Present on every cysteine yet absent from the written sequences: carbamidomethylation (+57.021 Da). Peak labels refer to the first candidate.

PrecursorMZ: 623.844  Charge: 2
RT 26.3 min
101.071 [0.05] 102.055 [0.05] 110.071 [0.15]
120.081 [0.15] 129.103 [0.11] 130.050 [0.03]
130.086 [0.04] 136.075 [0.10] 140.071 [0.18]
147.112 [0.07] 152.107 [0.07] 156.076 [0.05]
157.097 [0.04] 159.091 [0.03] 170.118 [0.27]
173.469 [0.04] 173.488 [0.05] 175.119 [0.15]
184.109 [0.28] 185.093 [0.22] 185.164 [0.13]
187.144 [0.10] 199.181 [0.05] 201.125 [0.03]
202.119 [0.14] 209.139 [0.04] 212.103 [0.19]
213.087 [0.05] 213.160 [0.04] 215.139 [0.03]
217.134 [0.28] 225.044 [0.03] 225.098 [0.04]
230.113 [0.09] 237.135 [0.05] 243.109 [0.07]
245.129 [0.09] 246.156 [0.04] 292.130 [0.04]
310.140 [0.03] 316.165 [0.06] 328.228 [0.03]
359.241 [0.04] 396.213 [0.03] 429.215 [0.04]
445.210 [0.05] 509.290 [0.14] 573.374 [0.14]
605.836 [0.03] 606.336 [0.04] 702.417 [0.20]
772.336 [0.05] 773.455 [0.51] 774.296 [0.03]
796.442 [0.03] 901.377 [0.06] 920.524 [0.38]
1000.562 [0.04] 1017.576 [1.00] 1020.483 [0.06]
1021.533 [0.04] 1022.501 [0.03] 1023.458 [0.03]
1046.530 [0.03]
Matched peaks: [(101.07, "a1"), (102.06, "imm(E)"), (120.08, "imm(F)"), (175.12, "y1"), (202.12, "a2"), (212.10, "b2-H2O"), (213.09, "b2-NH3"), (217.13, "PF-CO internal"), (230.11, "b2"), (245.13, "PF internal"), (246.16, "y2"), (310.14, "b3-NH3"), (316.17, "PFA internal"), (359.24, "y3"), (445.21, "PFAE internal"), (509.29, "y8(2+)"), (573.37, "y4"), (702.42, "y5"), (773.46, "y6"), (920.52, "y7"), (1017.58, "y8")]
Likeliest peptide: QTPFAEK[+86.0368]LAR 90%
Mods: hydroxyisobutyrylation on K7; Chemical formula: C56H91N15O17; Theoretical neutral mass: 1245.6717 Da; Intensity explained: 57%; Bonds covered: 8 of 9; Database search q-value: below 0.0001; Protein match: MAP kinase-activating death domain protein (Madd, Q80U28); Residues: 534-543; Precursor neutral mass: 1245.673 Da; Order not shown by the fragments: Q1-T2

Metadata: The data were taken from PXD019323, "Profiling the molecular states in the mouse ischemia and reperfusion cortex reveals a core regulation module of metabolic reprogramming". Organism(s): Mus musculus. Enzyme: trypsin. Setup: Q Exactive Plus, HCD.